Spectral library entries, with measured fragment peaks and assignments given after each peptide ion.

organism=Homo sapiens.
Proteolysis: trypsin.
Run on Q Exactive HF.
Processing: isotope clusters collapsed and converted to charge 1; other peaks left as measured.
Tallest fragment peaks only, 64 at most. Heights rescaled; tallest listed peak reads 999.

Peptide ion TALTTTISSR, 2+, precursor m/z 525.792
101.0714 [95]
102.0554 [38]
110.0717 [86]
112.0873 [25] imm. R-NH3
120.0811 [107]
129.0660 [29]
129.1023 [175]
130.0864 [42]
136.0757 [321]
143.1180 [27]
145.0972 [372] a2+
147.1127 [96]
171.1126 [30]
171.1491 [649]
173.0921 [557] b2+
173.1284 [115]
175.1190 [59] y1+
181.0971 [132]
183.1129 [27]
187.1440 [72]
199.1441 [209]
201.1233 [92]
215.1012 [34]
215.1078 [104]
215.1392 [87]
226.1549 [55]
233.1646 [44]
241.1548 [26]
244.1655 [197]
262.1507 [38] y2+
275.1021 [33]
286.1758 [104] b3+
290.1492 [26]
292.1290 [144]
318.1449 [97]
349.1825 [60] y3+
357.1767 [25]
365.1975 [63]
366.9424 [27]
369.2135 [27] b4-H2O+
387.2237 [45] b4+
407.2283 [30]
421.7397 [45]
462.2664 [74] y4+
503.2774 [31]
507.7827 [24]
517.2744 [34] precursor-NH3++
561.3043 [999]
609.2660 [59]
649.3524 [25]
664.3627 [481] y6+
671.3500 [37]
672.3360 [57]
689.3622 [28]
729.3878 [77]
747.3992 [38] y7-H2O+
750.3983 [75]
765.4097 [726] y7+
775.3942 [66]
849.4658 [42]
852.4257 [435]
860.4828 [42] y8-H2O+
878.4936 [506] y8+
951.4929 [43]
Probability: 99%

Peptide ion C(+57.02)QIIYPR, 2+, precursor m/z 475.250
101.0060 [15]
102.0012 [44]
102.0554 [18]
110.0717 [18]
116.0168 [44]
120.0810 [30]
129.0660 [21]
129.1023 [40]
130.0864 [17]
133.0431 [250] a1+
136.0757 [57] imm. Y
144.0114 [72]
147.1128 [19]
160.0538 [22]
161.0379 [41]
170.0925 [18]
175.1190 [133] y1+
178.0532 [788]
178.0644 [460]
181.0607 [97]
197.1283 [19]
198.0873 [83]
199.1805 [14] int(II-CO)
205.9569 [22]
208.0096 [28]
210.0254 [23]
214.4483 [49]
214.4548 [13]
227.0483 [22]
227.1754 [15] int(II)
243.0910 [32]
244.0752 [15]
248.1393 [17]
255.1451 [148] y2-NH3+
261.1015 [23] a2+
263.9445 [21]
265.9601 [191]
271.0856 [60] b2-H2O+
272.0697 [129] b2-NH3+
272.1716 [239] y2+
276.1342 [37]
289.0963 [482] b2+
295.9181 [20]
340.1327 [26]
357.1588 [30]
374.1854 [34] a3+
384.1698 [19] b3-H2O+
385.1537 [40] b3-NH3+
397.9071 [22]
402.1804 [174] b3+
418.2082 [51] y3-NH3+
435.2350 [410] y3+
457.2768 [56]
457.9516 [30]
515.2647 [16] b4+
548.3192 [796] y4+
661.4034 [999] y5+
734.3934 [13]
771.4503 [76]
772.4353 [252] y6-NH3+
789.4616 [95] y6+
823.4462 [34]
914.4553 [38]
931.4816 [95]
Probability: 99%

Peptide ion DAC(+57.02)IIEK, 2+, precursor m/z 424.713
102.0554 [52] imm. E
110.0717 [115]
120.0810 [35]
129.1024 [240] y1-H2O+
130.0864 [192] y1-NH3+
133.0432 [322] imm. C(cam)
133.0609 [27]
136.0757 [79]
140.0707 [33]
141.0659 [150]
142.0499 [27]
147.1129 [368] y1+
159.0765 [999] a2+
168.0656 [32]
169.0608 [37] b2-H2O+
175.1191 [93]
183.1129 [25]
185.0923 [40]
186.0874 [71]
187.0715 [286] b2+
199.1805 [48] int(II-CO)
203.1027 [155]
204.0980 [64]
214.0177 [139]
215.1392 [160] int(IE-CO)
218.1502 [56]
227.1754 [50] int(II)
229.1006 [27]
231.0976 [67]
232.0752 [38] int(AC(+57.02))
240.1344 [82]
243.1338 [97] int(IE)
244.1656 [34]
246.1270 [198] int(C(+57.02)I-CO)
256.0928 [73]
258.1450 [241] y2-H2O+
274.1220 [267] int(C(+57.02)I)
276.1553 [305] y2+
329.0912 [28] b3-H2O+
331.2334 [31]
341.1819 [28]
345.1588 [28] int(AC(+57.02)I)
347.1020 [188] b3+
362.1642 [39]
369.1766 [67]
387.2062 [107] int(C(+57.02)II)
389.2394 [378] y3+
460.1866 [33] b4+
502.3237 [372] y4+
516.2485 [43] int(C(+57.02)IIE)
519.2880 [30]
543.3255 [58]
607.3232 [69]
608.3408 [65]
614.3265 [57]
616.3411 [71]
618.3826 [210]
644.3435 [27] y5-H2O+
645.3270 [32] y5-NH3+
662.3546 [841] y5+
733.3922 [49] y6+
736.3665 [27]
737.3826 [27]
743.3760 [134]
Probability: 99%